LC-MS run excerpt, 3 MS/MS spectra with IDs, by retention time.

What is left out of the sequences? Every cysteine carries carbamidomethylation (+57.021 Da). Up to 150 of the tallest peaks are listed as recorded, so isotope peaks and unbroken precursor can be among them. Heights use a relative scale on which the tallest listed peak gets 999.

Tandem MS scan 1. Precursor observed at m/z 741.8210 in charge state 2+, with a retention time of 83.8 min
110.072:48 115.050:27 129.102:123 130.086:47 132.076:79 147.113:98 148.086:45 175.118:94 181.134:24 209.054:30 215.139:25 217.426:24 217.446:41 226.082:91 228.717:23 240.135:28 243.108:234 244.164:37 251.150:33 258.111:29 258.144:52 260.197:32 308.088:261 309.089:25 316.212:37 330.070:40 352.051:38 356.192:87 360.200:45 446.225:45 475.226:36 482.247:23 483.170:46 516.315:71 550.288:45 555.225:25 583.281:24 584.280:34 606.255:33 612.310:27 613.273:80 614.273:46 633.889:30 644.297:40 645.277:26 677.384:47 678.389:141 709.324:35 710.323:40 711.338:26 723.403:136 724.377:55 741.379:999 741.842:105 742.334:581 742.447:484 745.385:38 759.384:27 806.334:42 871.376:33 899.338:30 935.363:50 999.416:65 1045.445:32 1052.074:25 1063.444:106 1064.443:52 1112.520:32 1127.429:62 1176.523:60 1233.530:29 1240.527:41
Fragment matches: 175.118 y1 +R, 360.200 y3 +NA, 475.226 y4 +D, 1240.527 y10, 243.108 b2 +NQ, 356.192 b3 +I, 1063.444 y9-CH4SO, 555.225 y9-H2O^2, 1176.523 y10-CH4SO, 226.082 b2-NH3, 1064.443 y9-CH4SO+i
Best candidate: NQIQEM[Oxidation]TM[Oxidation]DNAR - probable, 90%
Molecular formula: C56H95N19O24S2

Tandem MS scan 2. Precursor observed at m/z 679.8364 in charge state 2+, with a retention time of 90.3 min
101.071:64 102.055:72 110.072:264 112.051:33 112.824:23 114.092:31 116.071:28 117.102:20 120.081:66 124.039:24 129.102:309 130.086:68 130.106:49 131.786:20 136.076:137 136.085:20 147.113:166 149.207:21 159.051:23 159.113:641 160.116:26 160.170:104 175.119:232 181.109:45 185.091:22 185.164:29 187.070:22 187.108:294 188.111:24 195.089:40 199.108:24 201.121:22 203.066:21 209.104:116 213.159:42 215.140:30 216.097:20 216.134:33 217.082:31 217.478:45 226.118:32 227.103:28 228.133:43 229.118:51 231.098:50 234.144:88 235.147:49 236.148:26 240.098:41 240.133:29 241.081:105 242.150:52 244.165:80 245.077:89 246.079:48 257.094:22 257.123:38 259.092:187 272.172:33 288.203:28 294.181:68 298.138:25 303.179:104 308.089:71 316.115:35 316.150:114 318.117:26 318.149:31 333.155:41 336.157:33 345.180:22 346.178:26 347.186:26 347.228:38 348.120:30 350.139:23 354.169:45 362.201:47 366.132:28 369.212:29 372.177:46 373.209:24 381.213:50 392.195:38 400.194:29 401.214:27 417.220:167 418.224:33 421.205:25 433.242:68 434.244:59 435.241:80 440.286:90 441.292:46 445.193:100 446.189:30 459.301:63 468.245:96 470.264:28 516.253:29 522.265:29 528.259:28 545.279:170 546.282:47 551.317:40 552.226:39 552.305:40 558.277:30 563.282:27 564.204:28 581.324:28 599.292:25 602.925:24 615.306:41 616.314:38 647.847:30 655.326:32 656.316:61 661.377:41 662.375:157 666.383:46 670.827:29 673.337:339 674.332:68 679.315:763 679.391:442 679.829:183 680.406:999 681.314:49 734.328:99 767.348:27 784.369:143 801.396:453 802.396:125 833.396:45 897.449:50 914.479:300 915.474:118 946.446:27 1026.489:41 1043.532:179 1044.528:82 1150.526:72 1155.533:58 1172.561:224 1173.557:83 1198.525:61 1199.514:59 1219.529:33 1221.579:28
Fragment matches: 175.119 y1 +R, 303.179 y2 +Q, 417.220 y3 +N, 545.279 y4 +Q, 673.337 y5 +Q, 801.396 y6 +Q, 914.479 y7 +L, 522.265 y8^2 +E, 1172.561 y9 +E, 187.108 b2 +SV, 316.150 b3 +E, 445.193 b4 +E, 558.277 b5 +L, 400.194 y3-NH3, 656.316 y5-NH3, 784.369 y6-NH3, 897.449 y7-NH3, 1026.489 y8-NH3, 1155.533 y9-NH3, 298.138 b3-H2O, 159.113 a2, 670.827 precursor-H2O^2, 201.121 VE-CO internal, 229.118 VE internal, 231.098 EE-CO internal, 241.081 EE-H2O internal, 242.150 LQ internal, 257.123 QQ internal, 259.092 EE internal, 372.177 EEL internal, 101.071 imm Q, 102.055 imm E, 160.116 a2+i, 188.111 b2+i, 418.224 y3+i, 546.282 y4+i, 802.396 y6+i, 1173.557 y9+i
Best candidate: SVEELQQQNQR - confident, 99%
Molecular formula: C54H91N19O22

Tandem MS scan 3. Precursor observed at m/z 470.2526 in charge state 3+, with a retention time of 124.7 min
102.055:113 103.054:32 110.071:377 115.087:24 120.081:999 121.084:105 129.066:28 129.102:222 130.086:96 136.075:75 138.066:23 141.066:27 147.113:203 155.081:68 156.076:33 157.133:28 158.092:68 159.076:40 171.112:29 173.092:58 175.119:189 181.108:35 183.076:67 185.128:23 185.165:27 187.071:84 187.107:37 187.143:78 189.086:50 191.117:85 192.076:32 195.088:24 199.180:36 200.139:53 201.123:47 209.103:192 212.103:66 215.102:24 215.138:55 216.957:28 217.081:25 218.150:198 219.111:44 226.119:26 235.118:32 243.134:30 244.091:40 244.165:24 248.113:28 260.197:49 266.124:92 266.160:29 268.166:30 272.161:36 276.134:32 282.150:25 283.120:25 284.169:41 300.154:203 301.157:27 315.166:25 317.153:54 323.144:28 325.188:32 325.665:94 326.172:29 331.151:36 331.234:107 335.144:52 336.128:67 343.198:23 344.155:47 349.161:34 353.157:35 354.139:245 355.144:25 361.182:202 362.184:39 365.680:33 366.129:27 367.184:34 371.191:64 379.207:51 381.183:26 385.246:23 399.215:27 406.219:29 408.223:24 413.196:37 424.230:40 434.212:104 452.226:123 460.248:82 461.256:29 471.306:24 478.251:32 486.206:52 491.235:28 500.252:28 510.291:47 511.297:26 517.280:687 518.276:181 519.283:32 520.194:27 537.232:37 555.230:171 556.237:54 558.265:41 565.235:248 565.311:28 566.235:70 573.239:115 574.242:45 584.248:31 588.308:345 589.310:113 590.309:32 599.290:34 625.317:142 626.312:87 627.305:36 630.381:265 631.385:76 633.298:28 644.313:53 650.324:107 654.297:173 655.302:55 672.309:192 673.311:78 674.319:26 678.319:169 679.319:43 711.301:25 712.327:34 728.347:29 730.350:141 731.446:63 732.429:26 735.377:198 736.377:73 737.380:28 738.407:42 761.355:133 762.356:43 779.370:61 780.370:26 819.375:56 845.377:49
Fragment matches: 147.113 y1 +K, 218.150 y2 +A, 331.234 y3 +I, 630.381 y6 +IGE, 217.081 b2 +SE, 354.139 b3 +H, 565.235 b5 +PN, 283.120 b5^2, 678.319 b6 +L, 779.370 b7 +T, 129.102 y1-H2O, 130.086 y1-NH3, 200.139 y2-H2O, 201.123 y2-NH3, 336.128 b3-H2O, 331.151 b6-NH3^2, 761.355 b7-H2O, 381.183 b7-H2O^2, 189.086 a2, 650.324 a6, 272.161 TIG internal, 300.154 IGE internal, 325.188 PNL internal, 349.161 HPN internal, 371.191 GEIA internal, 385.246 LTIG internal, 102.055 imm E, 110.071 imm H, 301.157 IGE internal+i, 355.144 b3+i, 566.235 b5+i, 631.385 y6+i, 679.319 b6+i, 762.356 b7-H2O+i, 780.370 b7+i
Best candidate: SEHPNLTIGEIAK - confident, 99%
Molecular formula: C61H101N17O21
Likely co-fragmented peptide: HAGSVIEAGDVDPDSFHK (4+, m/z 470.98): 209.103 b2, 266.124 b3, 284.169 y2, 353.157 b4, 452.226 b5, 565.311 b6, 633.298 y5, 730.350 y6, 845.377 y7

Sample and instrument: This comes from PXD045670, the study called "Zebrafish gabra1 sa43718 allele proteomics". This one is from Danio rerio. Proteomics of whole brain homogenates from zebrafish larvae carrying the gabra1 sa43718 nonsense allele compared with wildtype siblings. Pools of nine brains per genotype with two biological replicates were analysed to find proteins with abnormal expression after loss of gabra1 function. The protease here was trypsin. Instrument used: Q Exactive.